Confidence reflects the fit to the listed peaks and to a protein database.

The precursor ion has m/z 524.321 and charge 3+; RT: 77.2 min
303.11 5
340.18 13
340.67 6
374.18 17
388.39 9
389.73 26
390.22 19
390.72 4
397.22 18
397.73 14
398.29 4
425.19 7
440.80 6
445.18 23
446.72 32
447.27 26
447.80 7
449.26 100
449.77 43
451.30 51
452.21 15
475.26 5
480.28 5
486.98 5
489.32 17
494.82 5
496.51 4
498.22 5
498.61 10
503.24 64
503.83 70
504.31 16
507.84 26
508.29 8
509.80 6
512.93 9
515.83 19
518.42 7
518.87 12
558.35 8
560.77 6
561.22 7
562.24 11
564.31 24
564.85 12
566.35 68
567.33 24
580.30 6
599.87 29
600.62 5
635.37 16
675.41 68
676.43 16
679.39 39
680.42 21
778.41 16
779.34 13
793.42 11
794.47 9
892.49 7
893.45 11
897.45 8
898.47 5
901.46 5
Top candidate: (+304.21)-FQVVNLDK(+304.21)
Reliability: very strong
Modified residues: a TMTpro tag on the N-terminus and a TMTpro tag on K8; Calculated mass: 1569.9376 Da; Matched intensity: 33%; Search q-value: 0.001; Source protein: Large ribosomal subunit protein uL15 (rplO, A0A291QDY6); Measured neutral mass: 1569.941 Da; Specificity: one end was not made by the enzyme
Interpreted peaks:
m/z 566.35: y2
m/z 503.24: b6(2+)
m/z 451.30: y1
m/z 679.39: y3 or b3
m/z 446.72: y5(2+) or b5(2+)
m/z 389.73: b4(2+)
m/z 567.33: y2+i
m/z 397.22: y4(2+)
m/z 778.41: b4
m/z 340.18: y3(2+) or b3(2+)
m/z 562.24: b2-H2O
m/z 793.42: y4
m/z 518.42: prec-H2O(3+)
m/z 580.30: b2
m/z 496.51: y6(2+)

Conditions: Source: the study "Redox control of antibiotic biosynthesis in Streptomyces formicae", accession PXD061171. Sample organism: Streptomyces formicae. Recorded for this sample: material: whole-cell biomass; medium: SFM agar; time: 5 days growth. Protease used: trypsin. Note that the data were acquired on Orbitrap Eclipse with CID fragmentation. MS2 resolution: low (0.5 m/z tolerance).